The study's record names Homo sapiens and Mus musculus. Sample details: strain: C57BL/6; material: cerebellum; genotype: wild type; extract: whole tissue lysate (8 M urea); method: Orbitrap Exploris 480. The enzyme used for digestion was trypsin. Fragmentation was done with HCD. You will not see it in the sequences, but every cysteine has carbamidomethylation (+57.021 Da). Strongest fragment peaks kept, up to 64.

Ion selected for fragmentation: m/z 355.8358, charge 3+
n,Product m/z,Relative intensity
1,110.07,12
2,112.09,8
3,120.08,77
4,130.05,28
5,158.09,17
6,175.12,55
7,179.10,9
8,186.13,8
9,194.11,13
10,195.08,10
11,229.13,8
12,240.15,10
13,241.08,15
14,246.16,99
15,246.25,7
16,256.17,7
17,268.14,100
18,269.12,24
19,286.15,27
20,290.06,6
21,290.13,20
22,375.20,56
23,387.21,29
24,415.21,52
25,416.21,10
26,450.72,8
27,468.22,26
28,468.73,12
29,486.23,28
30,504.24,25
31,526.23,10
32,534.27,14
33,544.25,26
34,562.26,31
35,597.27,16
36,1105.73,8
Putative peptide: ERFEEEAR
Est. probability: 0.99
Modified residues: none
Formula: C44H68N14O17
Precursor mass error: -2.9 ppm
Bond coverage: 6 of 7
Measured neutral mass: 1064.486 Da
Annotation:
* 112.09 = imm. R-NH3
* 120.08 = imm. F
* 158.09 = y1-NH3
* 175.12 = y1
* 179.10 = y3-H2O++
* 229.13 = y2-NH3
* 246.16 = y2
* 268.14 = b2-H2O
* 269.12 = b2-NH3
* 286.15 = b2
* 375.20 = y3
* 415.21 = b3-H2O
* 468.73 = y7++
* 486.23 = y4-H2O
* 504.24 = y4
* 534.27 = a4
* 544.25 = b4-H2O
* 562.26 = b4